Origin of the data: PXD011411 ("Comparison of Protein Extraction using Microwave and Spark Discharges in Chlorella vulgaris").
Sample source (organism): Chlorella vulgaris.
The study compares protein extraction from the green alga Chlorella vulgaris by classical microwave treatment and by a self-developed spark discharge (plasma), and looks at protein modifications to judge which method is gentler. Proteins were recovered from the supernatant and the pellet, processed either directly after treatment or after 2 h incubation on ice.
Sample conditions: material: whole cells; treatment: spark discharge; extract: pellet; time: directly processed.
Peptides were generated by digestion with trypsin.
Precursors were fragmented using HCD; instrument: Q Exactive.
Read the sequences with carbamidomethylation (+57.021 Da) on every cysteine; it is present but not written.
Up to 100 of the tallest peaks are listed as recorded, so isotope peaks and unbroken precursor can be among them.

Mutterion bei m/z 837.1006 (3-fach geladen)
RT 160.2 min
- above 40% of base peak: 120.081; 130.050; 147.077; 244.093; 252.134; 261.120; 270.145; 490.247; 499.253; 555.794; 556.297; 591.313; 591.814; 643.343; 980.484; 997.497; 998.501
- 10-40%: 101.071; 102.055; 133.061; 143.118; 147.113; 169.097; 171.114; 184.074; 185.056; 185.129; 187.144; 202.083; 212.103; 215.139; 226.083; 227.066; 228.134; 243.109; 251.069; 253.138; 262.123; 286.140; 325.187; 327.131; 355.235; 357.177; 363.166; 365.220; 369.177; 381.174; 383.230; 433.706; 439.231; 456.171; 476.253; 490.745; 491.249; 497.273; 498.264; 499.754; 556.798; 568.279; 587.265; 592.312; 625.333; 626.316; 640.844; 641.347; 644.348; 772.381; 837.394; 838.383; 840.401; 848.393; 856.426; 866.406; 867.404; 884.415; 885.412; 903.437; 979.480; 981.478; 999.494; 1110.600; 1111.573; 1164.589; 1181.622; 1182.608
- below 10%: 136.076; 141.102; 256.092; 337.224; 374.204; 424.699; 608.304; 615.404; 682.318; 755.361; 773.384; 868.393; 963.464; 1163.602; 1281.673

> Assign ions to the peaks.
y1 at 147.077, y2 at 261.120, y3 at 374.204, y6 at 643.343, y7 at 772.381, b2 at 212.103, b3 at 325.187, b4 at 439.231, b6 at 682.318, b8 at 884.415, b9 at 997.497, b11 at 1181.622, y1-NH3 at 130.050, y2-H2O at 243.109, y2-NH3 at 244.093, y3-NH3 at 357.177, y6-H2O at 625.333, y6-NH3 at 626.316, y7-NH3 at 755.361, b8-H2O at 866.406, b9-H2O at 979.480, b11-H2O at 1163.602, b11-NH3 at 1164.589, int PAT-H2O at 252.134, int PAT at 270.145, int LDG at 286.140, int AEPA at 369.177, int PATI at 383.230, int PATIN at 497.273, immonium Q at 101.071, immonium E at 102.055, int PAT-H2O isotope at 253.138, y2 isotope at 262.123, y6 isotope at 644.348, y7 isotope at 773.384, b8-H2O isotope at 867.404, b8 isotope at 885.412, b9 isotope at 998.501

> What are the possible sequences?
NPLNQDTTLLAVLDGTAEPATINQ
ID confidence: 0.99

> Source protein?
STI1/HOP DP domain-containing protein (D9Q98_000335, A0A9D4Z1J1), residues 273 to 296.

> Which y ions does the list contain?
y1, y2, y3, y6 and y7.

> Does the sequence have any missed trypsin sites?
No.